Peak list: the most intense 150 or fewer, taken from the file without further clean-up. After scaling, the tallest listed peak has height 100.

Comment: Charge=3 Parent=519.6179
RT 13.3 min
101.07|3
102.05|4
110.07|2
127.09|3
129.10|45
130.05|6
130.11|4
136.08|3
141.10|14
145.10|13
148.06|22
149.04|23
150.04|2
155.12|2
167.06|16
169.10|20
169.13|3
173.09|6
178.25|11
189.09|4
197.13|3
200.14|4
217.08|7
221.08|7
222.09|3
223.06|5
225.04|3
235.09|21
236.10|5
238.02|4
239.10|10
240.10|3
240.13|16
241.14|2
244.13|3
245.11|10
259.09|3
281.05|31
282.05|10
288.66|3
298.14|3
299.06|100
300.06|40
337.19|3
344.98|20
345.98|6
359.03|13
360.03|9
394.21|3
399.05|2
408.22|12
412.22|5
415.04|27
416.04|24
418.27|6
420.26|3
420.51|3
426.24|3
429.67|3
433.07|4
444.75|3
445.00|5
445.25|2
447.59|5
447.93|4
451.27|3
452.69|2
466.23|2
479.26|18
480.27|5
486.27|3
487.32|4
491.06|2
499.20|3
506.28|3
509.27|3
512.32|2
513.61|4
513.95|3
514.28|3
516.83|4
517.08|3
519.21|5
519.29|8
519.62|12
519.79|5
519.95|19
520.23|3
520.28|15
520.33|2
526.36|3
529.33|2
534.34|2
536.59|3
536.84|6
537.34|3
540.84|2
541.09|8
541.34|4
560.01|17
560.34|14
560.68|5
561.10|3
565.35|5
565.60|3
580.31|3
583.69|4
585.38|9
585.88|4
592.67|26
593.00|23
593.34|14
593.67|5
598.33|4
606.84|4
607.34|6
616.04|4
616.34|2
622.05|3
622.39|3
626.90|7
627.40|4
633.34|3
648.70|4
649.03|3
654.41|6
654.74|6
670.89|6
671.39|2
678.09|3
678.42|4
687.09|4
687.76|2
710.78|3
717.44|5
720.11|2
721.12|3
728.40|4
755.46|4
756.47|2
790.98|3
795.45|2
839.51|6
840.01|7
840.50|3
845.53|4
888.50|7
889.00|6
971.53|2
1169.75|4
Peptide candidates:
1. TDKQILQNRKSPE (confidence 90%)
Calculated monoisotopic mass: 1555.8318 Da
Mass error: +0.0 ppm
Explained intensity: 13%
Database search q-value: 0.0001
Observed mass: 1555.832 Da
Stretches of unproven order: Q4-I5, L6-N8, R9-S11
Explained peaks: imm(Q) at 101.07 | imm(E) at 102.05 | y1-H2O at 130.05 | y1 at 148.06 | b3(2+) at 173.09 | a2 at 189.09 | b2 at 217.08 | y2 at 245.11 | y11(3+) at 447.59 | y11(3+) M+1 at 447.93 | y8(2+) at 486.27 | precursor-H2O(3+) at 513.61 | precursor-H2O(3+) M+1 at 513.95 | precursor-H2O(3+) M+2 at 514.28 | precursor(3+) at 519.62 | precursor(3+) M+1 at 519.95 | y5-H2O at 598.33 | y10(2+) at 606.84 | y10(2+) M+1 at 607.34 | y5 at 616.34 | y11(2+) at 670.89 | y11(2+) M+1 at 671.39 | y12(2+) at 728.40 | y8 at 971.53

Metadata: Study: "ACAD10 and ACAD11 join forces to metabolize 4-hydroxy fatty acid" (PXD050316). Sample origin: Homo sapiens. Sample conditions: material: cell lysate affinity pull-down; extract: anti-HA pull-down. The enzyme used for digestion was Glu-C. Instrument = Orbitrap Fusion Lumos; fragmentation = HCD.